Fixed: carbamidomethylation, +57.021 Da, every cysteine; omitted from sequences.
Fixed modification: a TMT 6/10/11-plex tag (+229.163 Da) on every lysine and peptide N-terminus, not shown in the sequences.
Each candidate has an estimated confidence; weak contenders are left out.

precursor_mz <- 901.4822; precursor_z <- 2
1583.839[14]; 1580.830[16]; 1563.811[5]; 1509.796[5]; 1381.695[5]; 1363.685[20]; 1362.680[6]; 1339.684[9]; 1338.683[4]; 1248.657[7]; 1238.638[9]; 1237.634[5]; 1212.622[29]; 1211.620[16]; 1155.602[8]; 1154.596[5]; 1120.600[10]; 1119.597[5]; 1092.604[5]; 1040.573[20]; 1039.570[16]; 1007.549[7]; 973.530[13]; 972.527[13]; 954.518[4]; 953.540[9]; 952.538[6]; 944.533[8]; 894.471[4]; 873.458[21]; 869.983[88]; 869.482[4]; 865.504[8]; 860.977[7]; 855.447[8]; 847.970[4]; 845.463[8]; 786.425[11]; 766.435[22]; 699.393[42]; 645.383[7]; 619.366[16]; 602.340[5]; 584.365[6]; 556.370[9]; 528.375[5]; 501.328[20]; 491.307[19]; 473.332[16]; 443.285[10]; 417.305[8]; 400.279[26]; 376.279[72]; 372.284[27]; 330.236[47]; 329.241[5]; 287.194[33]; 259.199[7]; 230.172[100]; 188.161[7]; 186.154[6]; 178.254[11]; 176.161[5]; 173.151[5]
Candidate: GLTM[+15.9949]DSSVFQDK (firm, 99%)
Modified residues: oxidation on M4 | Elemental formula: C72[13C]8H130N16[15N]2O26S | Monoisotopic mass: 1800.9333 Da | Mass error: +9.2 ppm | Matched intensity: 56% | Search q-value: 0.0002 | Protein match: 2-succinyl-5-enolpyruvyl-6-hydroxy-3-cyclohexene-1-carboxylate synthase (menD, B8FTY8) | Residues: 197-208 | Taxon: Desulfitobacterium hafniense
Peak labels: 230.172 is intact tag; 259.199 is a1+; 287.194 is b1+; 372.284 is a2+; 376.279 is y1+; 400.279 is b2+; 473.332 is a3+; 491.307 is y2+; 501.328 is b3+; 584.365 is b4-CH4SO+; 602.340 is y3-NH3+; 619.366 is y3+; 699.393 is b5-CH4SO+; 766.435 is y4+; 786.425 is b6-CH4SO+; 865.504 is y5+; 869.482 is precursor-CH4SO++; 873.458 is b7-CH4SO+; 952.538 is y6+; 972.527 is b8-CH4SO+; 973.530 is b8-CH4SO+ iso1; 1039.570 is y7+; 1040.573 is y7+ iso1; 1119.597 is b9-CH4SO+; 1154.596 is y8+; 1237.634 is y9-CH4SO+; 1338.683 is y10-CH4SO+; 1362.680 is b11-CH4SO+

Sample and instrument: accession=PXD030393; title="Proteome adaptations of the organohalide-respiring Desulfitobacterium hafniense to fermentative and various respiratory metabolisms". The sample was obtained from Desulfitobacterium hafniense DCB-2. Sample conditions: strain: DCB-2; material: cells; extract: OFF-Gel peptide fraction; fraction: 01. Digestion of the proteins employed trypsin. Instrument used: Orbitrap Fusion Lumos. Fragmentation used: HCD.